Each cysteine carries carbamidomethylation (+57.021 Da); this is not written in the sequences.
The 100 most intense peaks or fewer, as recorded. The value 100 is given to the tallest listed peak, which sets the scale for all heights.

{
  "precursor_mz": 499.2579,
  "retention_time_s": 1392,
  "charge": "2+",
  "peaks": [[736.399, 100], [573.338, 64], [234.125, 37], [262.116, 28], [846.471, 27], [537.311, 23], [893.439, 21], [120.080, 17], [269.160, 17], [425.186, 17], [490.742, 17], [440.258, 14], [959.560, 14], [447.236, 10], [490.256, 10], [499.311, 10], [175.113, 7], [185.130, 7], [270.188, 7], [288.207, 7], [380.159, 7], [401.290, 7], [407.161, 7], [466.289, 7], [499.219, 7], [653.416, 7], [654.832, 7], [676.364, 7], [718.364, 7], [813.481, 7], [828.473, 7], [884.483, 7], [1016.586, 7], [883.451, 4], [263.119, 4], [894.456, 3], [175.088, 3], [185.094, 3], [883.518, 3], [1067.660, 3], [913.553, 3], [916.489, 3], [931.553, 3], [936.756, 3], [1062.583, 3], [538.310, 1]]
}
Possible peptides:
1. NFYGDILR	98%
Modified residues: none
Mass error: -1.6 ppm
Share of listed intensity explained: 54%
Bonds covered: 5 of 7
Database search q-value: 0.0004
Observed mass: 996.501 Da
Order taken from the database: G4-D5, L7-R8
Fragment matches: 120.080 imm F | 234.125 a2 | 262.116 b2 | 263.119 b2+i | 288.207 y2 | 401.290 y3 | 425.186 b3 | 490.256 prec-H2O^2 | 490.742 prec-NH3^2 | 573.338 y5 | 736.399 y6 | 883.451 y7

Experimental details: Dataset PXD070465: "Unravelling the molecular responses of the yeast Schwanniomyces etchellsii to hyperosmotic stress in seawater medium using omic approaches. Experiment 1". Recorded for this sample: organism: Schwanniomyces etchellsii; strain: CECT 11406; material: yeast cells. Digested with trypsin. Instrument for these spectra: TripleTOF 6600+.